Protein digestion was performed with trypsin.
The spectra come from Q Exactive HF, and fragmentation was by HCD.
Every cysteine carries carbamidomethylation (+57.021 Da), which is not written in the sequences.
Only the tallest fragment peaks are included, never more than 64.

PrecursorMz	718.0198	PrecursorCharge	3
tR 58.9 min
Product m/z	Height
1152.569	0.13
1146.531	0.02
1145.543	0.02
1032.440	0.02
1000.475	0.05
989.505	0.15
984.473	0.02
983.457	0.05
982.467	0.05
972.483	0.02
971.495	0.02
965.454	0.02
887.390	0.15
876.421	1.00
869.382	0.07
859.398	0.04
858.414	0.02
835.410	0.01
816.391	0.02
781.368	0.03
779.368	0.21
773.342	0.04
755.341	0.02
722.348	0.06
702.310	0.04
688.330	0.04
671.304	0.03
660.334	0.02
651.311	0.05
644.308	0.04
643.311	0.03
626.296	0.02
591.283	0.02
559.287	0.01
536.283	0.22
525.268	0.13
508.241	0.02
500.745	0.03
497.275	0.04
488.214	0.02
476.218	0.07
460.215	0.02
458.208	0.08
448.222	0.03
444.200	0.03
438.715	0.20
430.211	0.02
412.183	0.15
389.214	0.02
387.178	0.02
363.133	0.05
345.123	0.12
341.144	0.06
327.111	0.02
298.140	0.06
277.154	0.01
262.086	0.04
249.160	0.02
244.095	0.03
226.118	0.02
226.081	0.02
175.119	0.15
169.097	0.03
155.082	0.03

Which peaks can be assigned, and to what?
internal PG at 155.082, internal PA at 169.097, y1 at 175.119, internal EN-H2O at 226.081, internal PGA at 226.118, internal EN at 244.095, internal LY-CO at 249.160, b2 at 262.086, internal LY at 277.154, internal PAE at 298.140, internal PGAD at 341.144, b3-H2O at 345.123, b3 at 363.133, y3 at 389.214, internal PAEN at 412.183, y8^2 at 438.715, a4 at 448.222, b4-H2O at 458.208, b4 at 476.218, internal PGADF at 488.214, internal PAENL at 525.268, y4 at 536.283, b6-H2O at 626.296, b6 at 644.308, y5 at 651.311, internal PAENLY at 688.330, y6 at 722.348, b7-H2O at 755.341, y7 at 779.368, y8-H2O at 858.414, y8-NH3 at 859.398, b8-H2O at 869.382, y8 at 876.421, b8 at 887.390, y9-H2O at 971.495, y9-NH3 at 972.483, b9-H2O at 982.467, b9-NH3 at 983.457, y9 at 989.505, b9 at 1000.475, y10 at 1152.569

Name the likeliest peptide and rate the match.
CTTIPAENLYLPGADFVDR (0.99)

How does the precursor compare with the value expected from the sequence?
The computed m/z is 718.0175; the error is therefore +3.2 ppm.

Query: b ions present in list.
b2, b3, b4, b6, b8 and b9.

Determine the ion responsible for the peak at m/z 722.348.
m/z 722.348 = y6; the last 6 residues (ADFVDR), charge 1+.

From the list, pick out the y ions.
y1, y3, y4, y5, y6, y7, y8, y9 and y10.